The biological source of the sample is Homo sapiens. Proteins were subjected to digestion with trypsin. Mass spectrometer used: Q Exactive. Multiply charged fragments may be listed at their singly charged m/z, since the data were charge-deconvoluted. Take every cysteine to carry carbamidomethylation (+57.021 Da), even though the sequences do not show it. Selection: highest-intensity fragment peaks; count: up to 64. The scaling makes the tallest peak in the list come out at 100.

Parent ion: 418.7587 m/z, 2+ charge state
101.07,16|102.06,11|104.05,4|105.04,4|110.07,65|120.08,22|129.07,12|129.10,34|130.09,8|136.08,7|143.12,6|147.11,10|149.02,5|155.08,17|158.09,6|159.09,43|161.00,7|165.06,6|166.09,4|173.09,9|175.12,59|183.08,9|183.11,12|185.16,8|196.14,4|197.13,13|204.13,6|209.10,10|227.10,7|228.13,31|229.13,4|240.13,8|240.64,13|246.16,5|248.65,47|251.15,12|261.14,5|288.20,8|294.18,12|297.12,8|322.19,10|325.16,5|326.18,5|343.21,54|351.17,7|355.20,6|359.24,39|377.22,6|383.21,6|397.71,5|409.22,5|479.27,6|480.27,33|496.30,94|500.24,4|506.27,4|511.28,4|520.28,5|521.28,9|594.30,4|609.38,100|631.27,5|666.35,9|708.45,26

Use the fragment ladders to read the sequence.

For precursor m/z 418.7587 and charge 2+: neutral mass 835.503 Da.

Reading the y ions from the C-terminus, with water plus a proton (19.018) as the start:
y1 175.12: +156.10 = R
y2 288.20: +113.08 = L/I
y3 359.24: +71.04 = A
y4 496.30: +137.06 = H
y5 609.38: +113.08 = L/I
y6 708.45: +99.07 = V
The gap from the last y ion to the whole peptide (MH+) is 128.06, which corresponds to a mass that would fit Q, or A + G

b series, reading in from the N-terminus, initial value a proton (1.007):
b 129.07: +128.06 = a mass that would fit Q, or A + G
b 228.13: +99.06 = V

That gives {128.06}VLHALR; these steps do not settle the rest. Any L could be I.

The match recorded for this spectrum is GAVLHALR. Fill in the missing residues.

GA accounts for the 128.06 gap (calc. 128.059).
Peptide mass: 835.503 Da (calculated).

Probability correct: 99%
Fragment ions: 609.38 (y5) | 496.30 (y4) | 110.07 (H immonium) | 175.12 (y1) | 248.65 (y4²⁺) | 359.24 (y3) | 228.13 (b3) | 708.45 (y6) | 101.07 (a2) | 251.15 (internal-LH) | 129.07 (b2) | 322.19 (internal-LHA) | 209.10 (internal-HA) | 288.20 (y2) | 158.09 (y1-NH3) | 479.27 (y4-NH3)